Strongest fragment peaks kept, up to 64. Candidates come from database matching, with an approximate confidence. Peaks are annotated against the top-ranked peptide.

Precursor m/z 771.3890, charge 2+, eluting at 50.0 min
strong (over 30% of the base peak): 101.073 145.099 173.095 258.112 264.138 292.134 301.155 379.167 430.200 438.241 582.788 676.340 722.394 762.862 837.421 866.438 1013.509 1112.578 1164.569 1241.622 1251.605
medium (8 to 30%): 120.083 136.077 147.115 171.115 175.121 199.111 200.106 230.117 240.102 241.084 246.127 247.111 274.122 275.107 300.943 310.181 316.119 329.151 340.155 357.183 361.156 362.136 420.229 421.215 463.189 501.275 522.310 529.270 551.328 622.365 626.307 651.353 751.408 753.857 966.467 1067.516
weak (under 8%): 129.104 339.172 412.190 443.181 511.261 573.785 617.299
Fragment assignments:
147.115  y1
310.181  y2
438.241  y3
551.328  y4
622.365  y5
751.408  y6
866.438  y7
1013.509  y8
1112.578  y9
1241.622  y10
173.095  b2
301.155  b3
430.200  b4
529.270  b5
676.340  b6
129.104  y1-H2O
420.229  y3-H2O
421.215  y3-NH3
412.190  b4-H2O
511.261  b5-H2O
145.099  a2
501.275  a5
200.106  int(AQ)
230.117  int(QE-CO)
240.102  int(QE-H2O)
258.112  int(QE)
316.119  int(DEA)
329.151  int(AQE)
339.172  int(QEV-H2O)
357.183  int(QEV)
463.189  int(FDEA)
101.073  Q immonium
120.083  F immonium
136.077  Y immonium
Candidate peptides:
1. TAQEVFDEAIQYK	0.99
PTMs: none
Monoisotopic mass: 1540.7409 Da
Explained intensity: 55%
Cleavages seen: 11 of 12
Protein: Pyruvate formate-lyase-activating enzyme (pflA, A0A1D2L398)
Neutral mass: 1540.763 Da
Residues whose order the peaks leave open: T1-A2
Further peaks fit a co-eluting peptide: QYSPTEDAESFLR (2+), giving y1 175.121, b2 292.134, b3 379.167, y4 522.310, y5 651.353, y6 722.394, y7 837.421, y8 966.467, y9 1067.516, y10 1164.569, y11 1251.605

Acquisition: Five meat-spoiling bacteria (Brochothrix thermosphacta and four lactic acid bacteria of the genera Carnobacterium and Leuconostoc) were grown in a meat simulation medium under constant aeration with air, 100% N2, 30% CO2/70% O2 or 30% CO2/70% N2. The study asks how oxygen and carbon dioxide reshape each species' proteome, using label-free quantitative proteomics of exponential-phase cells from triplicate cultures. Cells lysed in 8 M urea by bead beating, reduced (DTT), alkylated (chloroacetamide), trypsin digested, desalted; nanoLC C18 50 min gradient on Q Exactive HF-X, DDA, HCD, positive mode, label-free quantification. Experimental condition: material: bacterial cells; medium: meat simulation medium; time: exponential growth phase. The sample was digested using trypsin. MS2 spectra: HCD, acquired on Q Exactive HF-X.